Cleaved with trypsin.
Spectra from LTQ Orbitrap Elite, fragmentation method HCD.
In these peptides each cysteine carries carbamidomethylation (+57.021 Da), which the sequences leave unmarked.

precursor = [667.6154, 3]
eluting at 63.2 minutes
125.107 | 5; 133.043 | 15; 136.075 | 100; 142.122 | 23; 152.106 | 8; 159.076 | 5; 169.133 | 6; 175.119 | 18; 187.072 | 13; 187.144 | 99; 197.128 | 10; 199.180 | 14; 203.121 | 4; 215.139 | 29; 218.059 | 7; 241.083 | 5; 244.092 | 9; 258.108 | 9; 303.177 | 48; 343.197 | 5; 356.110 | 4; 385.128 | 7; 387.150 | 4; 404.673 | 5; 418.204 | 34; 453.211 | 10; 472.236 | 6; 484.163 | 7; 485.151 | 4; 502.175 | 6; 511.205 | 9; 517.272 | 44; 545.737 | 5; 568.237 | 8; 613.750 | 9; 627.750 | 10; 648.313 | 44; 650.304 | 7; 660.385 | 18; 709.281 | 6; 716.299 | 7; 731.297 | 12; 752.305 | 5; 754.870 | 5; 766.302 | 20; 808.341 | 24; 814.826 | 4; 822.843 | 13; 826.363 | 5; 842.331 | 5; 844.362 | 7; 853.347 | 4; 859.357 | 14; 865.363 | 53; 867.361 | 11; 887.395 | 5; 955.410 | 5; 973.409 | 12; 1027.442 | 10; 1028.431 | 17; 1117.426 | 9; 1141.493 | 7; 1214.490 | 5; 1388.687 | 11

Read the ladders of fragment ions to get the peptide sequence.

Precursor neutral mass is 1999.824 Da (m/z 667.6154, charge state 3+).

y fragments, read from the C-terminus, starting with one water and one proton (19.018):
y1 175.119: +156.101 = R
y ion 303.177: +128.058 = a gap, perhaps Q, or A + G
y ion 418.204: +115.027 = D
y ion 517.272: +99.068 = V
y ion 648.313: +131.041 = M
y ion 808.341: +160.028 = C(+57.02)
y ion 865.363: +57.022 = G
y ion 1028.431: +163.068 = Y
y ion 1214.490: +186.059 = a gap, perhaps A + D, or E + G
Last y ion to MH+: 786.34 = a gap that this step does not resolve

Take a proton (1.007) as the start and read the b series from the N-terminus:
b2 215.139: +214.132 = a gap, perhaps L/I + T
b3 343.197: +128.058 = Q
b4 472.236: +129.039 = E
b ion 844.362: +372.126 = a gap that this step does not resolve
b ion 973.409: +129.047 = E

Across the two ladders, b 472.236 to the complement of y 1214.490: 315.11 = a gap, perhaps E + W
Across the two ladders, b 844.362 to the complement of y 1214.490: 57.01 = G

Result: [gap 214.132]QE[gap 315.11]GEYGCMVD[gap 128.058]R, incomplete where a mass is shown.

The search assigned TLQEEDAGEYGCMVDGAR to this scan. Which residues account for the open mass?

The gap of 214.132 is TL, calculated 214.132.
The gap of 315.11 is EDA, calculated 315.107.
The gap of 128.058 is GA, calculated 128.059.
Peptide mass: 1999.825 Da (calculated).

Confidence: 99%
Fragment ions: immonium C(cam) 133.043, immonium Y 136.075, int. DA-CO 159.076, y1 175.119, int. DA 187.072, a2 187.144, b2-H2O 197.128, b2 215.139, int. GC 218.059, int. DAG 244.092, int. QE 258.108, y3 303.177, b3 343.197, int. QEE 387.150, y7++ 404.673, y4 418.204, b4 472.236, int. QEED 502.175, y5 517.272, y6 648.313, y7 808.341, b8-H2O 826.363, b8 844.362, y8 865.363, b9 973.409, y9 1028.431, y11 1214.490